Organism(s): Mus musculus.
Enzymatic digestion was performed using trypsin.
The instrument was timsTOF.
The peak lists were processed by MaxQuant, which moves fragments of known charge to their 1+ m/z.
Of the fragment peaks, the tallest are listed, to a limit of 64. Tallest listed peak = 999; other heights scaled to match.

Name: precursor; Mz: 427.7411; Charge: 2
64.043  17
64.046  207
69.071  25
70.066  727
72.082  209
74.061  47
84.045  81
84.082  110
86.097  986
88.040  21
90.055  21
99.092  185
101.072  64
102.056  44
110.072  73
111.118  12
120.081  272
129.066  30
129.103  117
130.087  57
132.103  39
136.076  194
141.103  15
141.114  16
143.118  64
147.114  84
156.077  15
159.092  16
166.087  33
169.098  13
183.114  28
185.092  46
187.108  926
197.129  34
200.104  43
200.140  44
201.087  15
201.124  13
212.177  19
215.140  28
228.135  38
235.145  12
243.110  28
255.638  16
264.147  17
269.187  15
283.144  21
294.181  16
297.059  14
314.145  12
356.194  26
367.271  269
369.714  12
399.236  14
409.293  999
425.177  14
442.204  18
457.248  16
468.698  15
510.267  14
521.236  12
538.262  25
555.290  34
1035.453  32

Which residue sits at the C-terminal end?
Alanine, symbol A.

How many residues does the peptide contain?
Length: 9 residues.

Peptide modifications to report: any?
No.

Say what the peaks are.
y1 = 90.055; y2 = 187.108; b2 = 129.066; b3 = 200.104; b5 = 442.204; b6 = 555.290; y2-H2O = 169.098; b5-NH3 = 425.177; b6-NH3 = 538.262; a2 = 101.072; internal-NI-CO = 200.140; internal-NI = 228.135; internal-QN = 243.110; internal-AQN = 314.145; internal-QNI = 356.194; immonium P = 70.066; immonium Q-NH3 = 84.045; immonium L/I = 86.097

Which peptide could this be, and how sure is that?
GAAQNIIPA
Assignment confidence: 0.99
Competing matches: nothing close

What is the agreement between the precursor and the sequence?
The calculated m/z comes out at 427.7402, for an error of +2.2 ppm.

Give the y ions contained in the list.
y1 and y2.

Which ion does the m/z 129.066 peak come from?
The ion observed at m/z 129.066 is b2. It represents the first 2 residues (GA), charge 1+.